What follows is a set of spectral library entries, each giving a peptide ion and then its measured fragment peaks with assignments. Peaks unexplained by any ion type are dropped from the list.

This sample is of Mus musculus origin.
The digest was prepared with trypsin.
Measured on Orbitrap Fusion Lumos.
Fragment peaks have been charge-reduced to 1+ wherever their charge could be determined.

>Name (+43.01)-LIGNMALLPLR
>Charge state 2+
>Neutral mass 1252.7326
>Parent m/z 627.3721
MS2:
(129.102 10) <a1>
(157.097 13) <b1>
(270.180 14) <b2>
(285.155 8) <internal IGN>
(385.254 64) <y3>
(498.339 21) <y4>
(572.283 20) <b5>
(611.422 35) <y5>
(643.323 11) <b6>
(682.460 48) <y6>
(813.503 13) <y7>
(927.543 7) <y8>
(967.537 7) <y9-NH3>
(984.562 100) <y9>
(1097.645 26) <y10>
Est. probability: 90%